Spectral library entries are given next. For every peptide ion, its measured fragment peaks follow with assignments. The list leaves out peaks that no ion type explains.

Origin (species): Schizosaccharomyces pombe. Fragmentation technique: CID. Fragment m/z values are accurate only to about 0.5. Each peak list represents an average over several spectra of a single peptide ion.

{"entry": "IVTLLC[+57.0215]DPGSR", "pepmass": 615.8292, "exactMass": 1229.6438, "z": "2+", "ions": [[691.40,100,"y6"],[416.30,80,"y4"],[700.30,58,"b6"],[804.40,53,"y7"],[815.40,51,"b7"],[1018.50,43,"y9"],[509.90,39,"y9++"],[540.40,35,"b5"],[531.30,34,"y5"],[917.40,20,"y8"],[701.30,19,"b6 iso1"],[1019.50,17,"y9 iso1"],[522.40,17,"b5-H2O"],[797.50,15,"b7-H2O"],[816.50,14,"b7 iso1"],[427.20,12,"b4"],[692.40,11,"y6 iso1"],[805.60,10,"y7 iso1"],[417.20,10,"y4 iso1"],[409.40,10,"b4-H2O"]]}
Confidence: almost certain

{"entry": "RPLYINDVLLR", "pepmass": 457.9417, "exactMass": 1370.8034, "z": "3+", "ions": [[486.40,100,"b8++"],[401.30,98,"y3"],[436.70,65,"b7++"],[542.90,24,"b9++"],[500.40,22,"y4"],[288.30,20,"y2"],[530.40,20,"b4"],[422.00,19,"y7++"],[402.40,17,"y3 iso1"],[175.20,16,"y1"],[729.50,13,"y6"],[365.40,13,"y6++"],[872.50,12,"b7"]]}
Confidence: almost certain